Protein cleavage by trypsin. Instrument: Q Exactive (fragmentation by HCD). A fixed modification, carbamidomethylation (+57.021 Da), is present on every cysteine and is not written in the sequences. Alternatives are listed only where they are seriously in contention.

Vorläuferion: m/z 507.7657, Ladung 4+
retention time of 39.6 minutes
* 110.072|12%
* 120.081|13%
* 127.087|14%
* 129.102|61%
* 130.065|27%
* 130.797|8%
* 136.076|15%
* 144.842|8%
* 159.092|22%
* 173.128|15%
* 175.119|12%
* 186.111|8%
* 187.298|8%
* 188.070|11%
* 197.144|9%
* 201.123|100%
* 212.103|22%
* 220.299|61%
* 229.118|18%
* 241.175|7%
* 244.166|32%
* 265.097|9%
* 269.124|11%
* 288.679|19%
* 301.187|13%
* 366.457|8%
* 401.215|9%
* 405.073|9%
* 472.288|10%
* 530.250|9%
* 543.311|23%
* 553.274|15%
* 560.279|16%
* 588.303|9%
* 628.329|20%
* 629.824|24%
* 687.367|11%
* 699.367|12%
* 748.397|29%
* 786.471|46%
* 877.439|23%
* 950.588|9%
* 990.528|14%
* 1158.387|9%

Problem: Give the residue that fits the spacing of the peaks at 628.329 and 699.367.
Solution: They sit 71.038 apart, and that matches alanine (A) (residue mass 71.037).

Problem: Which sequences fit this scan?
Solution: VKGDLDAAGPNLEGDFKGPK
Reliability: 99%
Next best: none close

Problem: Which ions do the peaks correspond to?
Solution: 244.17 y2 | 301.19 y3 | 288.68 y5^2+ | 748.40 y7 | 877.44 y8 | 990.53 y9 | 401.22 y11^3+ | 629.82 y12^2+ | 628.33 b6 | 699.37 b7 | 129.10 y1-H2O | 269.12 int(GPN) | 120.08 imm(F)

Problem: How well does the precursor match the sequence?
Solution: Theory gives m/z 507.7654; the error is then +0.7 ppm.

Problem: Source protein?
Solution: AHNAK nucleoprotein (Ahnak, E9Q616), residues 3157 to 3176.

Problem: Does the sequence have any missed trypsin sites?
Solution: Number missed: 2, directly after K2 and K17.

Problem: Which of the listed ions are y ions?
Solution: y2, y3, y5, y7, y8, y9, y11 and y12.